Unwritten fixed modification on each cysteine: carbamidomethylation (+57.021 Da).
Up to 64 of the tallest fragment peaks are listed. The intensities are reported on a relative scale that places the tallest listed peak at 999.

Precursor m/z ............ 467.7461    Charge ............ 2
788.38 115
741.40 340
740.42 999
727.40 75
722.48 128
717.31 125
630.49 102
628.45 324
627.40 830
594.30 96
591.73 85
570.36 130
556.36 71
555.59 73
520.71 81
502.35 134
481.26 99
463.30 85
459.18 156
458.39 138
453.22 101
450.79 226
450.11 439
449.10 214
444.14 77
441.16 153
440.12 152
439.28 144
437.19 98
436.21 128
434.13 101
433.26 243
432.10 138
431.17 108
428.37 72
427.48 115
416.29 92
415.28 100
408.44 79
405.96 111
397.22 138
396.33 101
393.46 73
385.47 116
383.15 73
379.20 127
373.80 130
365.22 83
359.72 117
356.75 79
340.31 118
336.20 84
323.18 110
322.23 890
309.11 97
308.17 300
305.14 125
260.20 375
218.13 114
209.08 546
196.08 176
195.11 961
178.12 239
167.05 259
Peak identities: 218.13 -> y2 | 305.14 -> y3 | 433.26 -> y4 | 570.36 -> y5 | 627.40 -> y6 | 740.42 -> y7 | 439.28 -> y8(2+) | 195.11 -> b2 | 308.17 -> b3 | 365.22 -> b4 | 502.35 -> b5 | 717.31 -> b7 | 788.38 -> b8 | 415.28 -> y4-H2O | 167.05 -> a2 | 628.45 -> y6 iso1 | 741.40 -> y7 iso1
Putative peptide: GHIGHQSAK - firm, 99%
Molecular formula: C39H63N15O12; Theoretical neutral mass: 933.4781 Da; Explained intensity: 43%; Cleavages seen: 8 of 8

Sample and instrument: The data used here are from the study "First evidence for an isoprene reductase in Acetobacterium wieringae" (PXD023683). Recorded for this sample: organism: enrichment culture (Acetobacterium wieringae and Comamonas sp.); material: cells; medium: H2/bicarbonate minimal medium; treatment: isoprene; time: 10 days. Peptides were generated by digestion with trypsin. MS/MS on Orbitrap Fusion Lumos, fragmentation by HCD. Expect fragment mass errors of up to 0.5 m/z.